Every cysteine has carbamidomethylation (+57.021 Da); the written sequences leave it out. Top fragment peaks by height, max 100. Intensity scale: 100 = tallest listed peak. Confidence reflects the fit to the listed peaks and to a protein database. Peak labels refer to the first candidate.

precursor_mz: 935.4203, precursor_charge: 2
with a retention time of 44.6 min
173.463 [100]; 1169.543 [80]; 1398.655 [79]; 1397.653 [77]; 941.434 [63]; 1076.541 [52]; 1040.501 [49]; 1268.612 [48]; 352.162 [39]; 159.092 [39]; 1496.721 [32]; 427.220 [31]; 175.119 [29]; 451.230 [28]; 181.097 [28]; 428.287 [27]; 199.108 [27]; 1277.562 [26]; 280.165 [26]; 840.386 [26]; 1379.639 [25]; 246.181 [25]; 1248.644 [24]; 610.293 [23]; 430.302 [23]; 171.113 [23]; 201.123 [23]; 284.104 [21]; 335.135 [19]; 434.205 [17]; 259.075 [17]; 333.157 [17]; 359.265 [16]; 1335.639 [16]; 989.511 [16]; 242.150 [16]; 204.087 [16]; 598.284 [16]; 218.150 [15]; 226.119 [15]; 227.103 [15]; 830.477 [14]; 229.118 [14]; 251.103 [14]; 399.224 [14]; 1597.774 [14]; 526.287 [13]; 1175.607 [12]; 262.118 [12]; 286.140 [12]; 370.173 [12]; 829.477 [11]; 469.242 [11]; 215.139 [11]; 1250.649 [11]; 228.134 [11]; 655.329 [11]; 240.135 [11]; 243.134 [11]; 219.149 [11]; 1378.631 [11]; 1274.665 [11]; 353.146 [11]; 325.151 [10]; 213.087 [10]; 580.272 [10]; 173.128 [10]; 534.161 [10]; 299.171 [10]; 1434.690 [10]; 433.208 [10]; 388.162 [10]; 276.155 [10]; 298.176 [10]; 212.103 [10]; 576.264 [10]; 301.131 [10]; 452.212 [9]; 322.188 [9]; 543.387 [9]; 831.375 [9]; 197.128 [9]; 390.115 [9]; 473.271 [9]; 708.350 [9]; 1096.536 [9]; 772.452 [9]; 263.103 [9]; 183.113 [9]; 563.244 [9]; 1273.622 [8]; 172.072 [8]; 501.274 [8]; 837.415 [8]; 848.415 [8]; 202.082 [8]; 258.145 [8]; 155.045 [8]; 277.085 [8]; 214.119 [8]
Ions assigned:
y(2): 246.181
y(3): 359.265
y(4): 430.302
y(5): 543.387
y(7): 772.452
y(8): 829.477
y(9): 989.511
y(10): 1076.541
y(11): 1175.607
y(12): 1335.639
b(2): 301.131
b(3): 388.162
b(2)-NH3: 284.104
Imm-W: 159.092
Plausible peptides:
* WNSM(+15.99)CVSCGNDIALVK | 90%
Precursor mass error: +2.2 ppm; Bonds covered: 12 of 15

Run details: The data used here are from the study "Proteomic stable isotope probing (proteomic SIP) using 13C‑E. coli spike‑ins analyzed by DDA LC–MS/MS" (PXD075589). Sample conditions: organism: mouse gut microbiome with Escherichia coli spike-in; material: feces peptides spiked with E. coli peptides; treatment: 13C-labeled E. coli peptide spike-in; dose: 2 atom% 13C. The enzyme used for digestion was trypsin. The peptide ions were fragmented by HCD; the mass spectrometer was Orbitrap Fusion.